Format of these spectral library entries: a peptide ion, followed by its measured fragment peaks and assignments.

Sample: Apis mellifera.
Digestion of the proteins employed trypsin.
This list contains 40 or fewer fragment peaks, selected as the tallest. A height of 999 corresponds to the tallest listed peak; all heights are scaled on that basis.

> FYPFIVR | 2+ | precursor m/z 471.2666
70.065	504 = P immonium
70.925	21
91.055	34
110.090	21
112.087	42 = R-NH3 immonium
120.081	999 = F immonium
127.085	61
129.094	30
136.075	996 = Y immonium
137.061	62
142.099	21
175.119	271 = y1
185.135	26
215.146	23
217.133	408 = PF-CO internal
233.163	71
239.154	45
245.131	391 = PF internal
257.160	60 = y2-NH3
274.182	27 = y2
280.137	41
283.148	328 = a2
294.161	33
311.142	33 = b2
316.199	116 = y5^2+
342.163	23
358.212	91 = PFI internal
359.255	22
370.245	47 = y3-NH3
387.271	182 = y3
457.272	33
467.297	22
474.311	20
517.314	21 = y4-NH3
534.343	478 = y4
544.310	35
568.361	23
614.357	77 = y5-NH3
631.389	743 = y5
632.385	87 = y5 M+1
Assignment confidence: secure

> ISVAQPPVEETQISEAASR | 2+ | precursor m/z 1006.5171
72.080	117 = V immonium
86.098	43 = L/I immonium
169.136	40
183.073	60
187.106	56 = SV internal
200.099	212 = AQ internal
201.128	132 = b2
208.110	71
214.157	47
223.112	49
258.159	42
262.152	49 = y2
282.185	156 = b3-H2O
294.176	47 = PPV internal
299.175	99 = VAQ internal
300.190	81 = b3
313.194	43
343.239	49 = a4
368.184	60
371.231	71 = b4
382.197	60
386.204	78 = y4-H2O
400.215	106
404.221	82 = y4
407.267	47
481.246	77
499.297	48 = b5
533.267	50 = y5
620.293	59 = y6
708.856	109 = y13^2+
733.378	63 = y7
757.377	999 = y14^2+
812.392	52 = y15-H2O^2+
812.909	40 = y15-NH3^2+
962.486	52 = y9
1091.527	58 = y10
1416.677	55 = y13
1513.751	528 = y14
1624.783	47 = y15-NH3
1641.834	51 = y15
Assignment confidence: secure

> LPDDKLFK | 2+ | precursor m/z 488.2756
70.067	724 = P immonium
84.082	227 = K-NH3 immonium
86.095	999 = L/I immonium
120.082	113 = F immonium
129.105	764 = y1-H2O
130.089	320 = y1-NH3
147.118	301
183.160	117
185.090	94 = PD-CO internal
211.143	66 = b2
213.089	166 = PD internal
226.117	110
233.170	63
276.154	62
294.181	203 = y2
328.115	151 = PDD internal
339.207	71
340.197	60
341.143	51
344.685	65
357.218	81 = DKL internal
359.158	93 = DDK internal
407.264	138 = y3
422.731	86 = y7-H2O^2+
431.738	964 = y7^2+
432.234	236 = y7^2+ M+1
441.193	65 = b4
454.233	146
456.209	252 = PDDK internal
472.244	110 = DDKL internal
535.359	91 = y4
551.282	206 = b5-H2O
569.293	139 = b5
591.312	51
619.307	62
650.393	106 = y5
716.353	113 = PDDKLF internal
747.403	118 = y6-H2O
765.411	379 = y6
862.468	320 = y7
Assignment confidence: secure

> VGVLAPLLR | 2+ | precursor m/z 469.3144
72.085	999
86.099	46 = L/I immonium
143.109	45
157.096	74 = b2
169.092	59
172.073	46
175.120	82 = y1
183.148	119
185.122	53
197.097	40
211.157	68
212.068	59
229.130	31
252.161	38
256.146	45
266.177	40
270.180	257 = GVL internal
271.123	26
282.187	49
288.192	64 = y2
313.219	59
324.231	77 = PLL internal
325.229	81
327.202	81
344.151	38
393.264	23
408.254	43
481.306	43 = y4-NH3
498.341	157 = y4
569.367	392 = y5
574.824	36
625.299	61
651.202	26
668.788	59
682.456	311 = y6
781.516	61 = y7
804.393	84
821.546	79 = y8-NH3
838.551	244 = y8
839.570	99
Assignment confidence: secure

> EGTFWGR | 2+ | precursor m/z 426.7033
70.067	98
74.062	161 = T immonium
84.045	206 = E-H2O immonium
100.059	39
102.056	142 = a1
112.088	51 = R-NH3 immonium
113.074	73
115.087	66
116.070	63
120.083	999 = F immonium
121.083	40 = F immonium M+1
130.066	99
132.079	51
141.066	66
146.095	48
158.094	136 = y1-NH3
159.091	420 = W immonium
160.103	50
169.061	154 = b2-H2O
170.058	37
172.107	37
175.120	262 = y1
187.074	64 = b2
203.117	76
215.115	104 = y2-NH3
221.128	70
224.100	77
232.140	516 = y2
260.139	40
270.106	35 = b3-H2O
306.166	52
356.170	36
371.171	191
384.169	70
401.192	72 = y3-NH3
418.220	593 = y3
419.231	71
565.287	194 = y4
666.337	48 = y5
723.360	48 = y6
Assignment confidence: secure